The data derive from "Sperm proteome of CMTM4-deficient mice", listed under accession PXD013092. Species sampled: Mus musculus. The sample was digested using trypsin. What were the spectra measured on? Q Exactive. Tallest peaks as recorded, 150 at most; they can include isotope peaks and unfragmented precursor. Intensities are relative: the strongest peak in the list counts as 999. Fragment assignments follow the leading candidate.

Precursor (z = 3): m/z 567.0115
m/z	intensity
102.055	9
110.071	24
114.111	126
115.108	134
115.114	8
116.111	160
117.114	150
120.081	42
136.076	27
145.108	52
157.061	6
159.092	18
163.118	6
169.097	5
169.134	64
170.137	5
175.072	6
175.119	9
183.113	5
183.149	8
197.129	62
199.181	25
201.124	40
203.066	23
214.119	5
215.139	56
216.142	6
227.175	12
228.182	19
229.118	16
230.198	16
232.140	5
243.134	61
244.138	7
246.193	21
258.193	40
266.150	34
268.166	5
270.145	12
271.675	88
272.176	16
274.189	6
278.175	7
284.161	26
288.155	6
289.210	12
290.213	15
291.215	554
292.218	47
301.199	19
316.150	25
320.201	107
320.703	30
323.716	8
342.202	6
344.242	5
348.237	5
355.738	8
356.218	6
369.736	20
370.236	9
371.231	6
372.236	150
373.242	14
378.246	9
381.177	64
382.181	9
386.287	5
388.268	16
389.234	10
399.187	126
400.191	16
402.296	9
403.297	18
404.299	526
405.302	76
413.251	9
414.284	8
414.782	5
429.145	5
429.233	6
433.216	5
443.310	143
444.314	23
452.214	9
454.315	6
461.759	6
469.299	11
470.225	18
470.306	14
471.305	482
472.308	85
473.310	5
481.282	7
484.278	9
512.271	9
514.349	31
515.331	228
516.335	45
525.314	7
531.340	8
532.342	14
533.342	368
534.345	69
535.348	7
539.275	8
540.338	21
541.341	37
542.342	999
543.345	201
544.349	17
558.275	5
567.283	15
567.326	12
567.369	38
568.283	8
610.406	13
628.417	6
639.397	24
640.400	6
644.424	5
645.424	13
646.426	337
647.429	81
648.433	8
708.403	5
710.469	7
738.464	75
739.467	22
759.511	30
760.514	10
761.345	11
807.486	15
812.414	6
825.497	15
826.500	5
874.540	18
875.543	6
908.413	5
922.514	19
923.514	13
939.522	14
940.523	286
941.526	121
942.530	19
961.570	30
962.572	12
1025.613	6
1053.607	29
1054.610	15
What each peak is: 291.22 [y1 +K[+144.1021]], 404.30 [y2 +I], 533.34 [y3 +E], 646.43 [y4 +I], 323.72 [y4++], 759.51 [y5 +I], 874.54 [y6 +D], 961.57 [y7 +S], 481.28 [y12+++], 258.19 [b1 +[+144.1021]-L], 372.24 [b2 +N], 471.31 [b3 +V], 542.34 [b4 +A], 639.40 [b5 +P], 738.46 [b6 +V], 825.50 [b7 +S], 940.52 [b8 +D], 1053.61 [b9 +I], 274.19 [y1-NH3], 386.29 [y2-H2O], 515.33 [y3-H2O], 628.42 [y4-H2O], 525.31 [b4-NH3], 807.49 [b7-H2O], 922.51 [b8-H2O], 230.20 [a1], 344.24 [a2], 443.31 [a3], 514.35 [a4], 710.47 [a6], 1025.61 [a9], 169.10 [internal-AP], 169.13 [internal-PV-CO], 175.07 [internal-SD-CO], 197.13 [internal-PV], 199.18 [internal-II-CO], 201.12 [internal-DI-CO], 203.07 [internal-SD], 214.12 [internal-NV], 215.14 [internal-IE-CO], 227.18 [internal-II], 229.12 [internal-DI], 243.13 [internal-IE], 266.15 [internal-PVS-H2O], 268.17 [internal-VAP], 284.16 [internal-PVS], 316.15 [internal-SDI], 342.20 [internal-DII], 356.22 [internal-IIE], 399.19 [internal-PVSD], 429.23 [internal-SDII], 469.30 [internal-IIEI], 512.27 [internal-PVSDI], 102.06 [imm(E)], 145.11 [tag ion], 114.11 [tag reporter], 115.11 [tag reporter], 115.11 [tag reporter], 116.11 [tag reporter], 117.11 [tag reporter], 170.14 [internal-PV-CO isotope], 216.14 [internal-IE-CO isotope], 244.14 [internal-IE isotope], 292.22 [y1 isotope], 373.24 [b2 isotope], 400.19 [internal-PVSD isotope], 405.30 [y2 isotope], 444.31 [a3 isotope], 472.31 [b3 isotope], 473.31 [b3 2nd isotope], 516.34 [y3-H2O isotope], 534.35 [y3 isotope], 535.35 [y3 2nd isotope], 543.35 [b4 isotope], 544.35 [b4 2nd isotope], 640.40 [b5 isotope], 647.43 [y4 isotope], 648.43 [y4 2nd isotope], 739.47 [b6 isotope], 760.51 [y5 isotope], 826.50 [b7 isotope], 875.54 [y6 isotope], 923.51 [b8-H2O isotope], 941.53 [b8 isotope], 942.53 [b8 2nd isotope], 962.57 [y7 isotope], 1054.61 [b9 isotope]
Candidates, best first:
1. [+144.1021]-LNVAPVSDIIEIK[+144.1021] 99%
Formula: C72[13C]6H135N17[15N]2O22
Calculated monoisotopic mass: 1698.0171 Da
Mass error: -2.6 ppm
Intensity explained: 87%
Backbone bonds with an ion: 12 of 12
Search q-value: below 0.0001
Observed mass: 1698.013 Da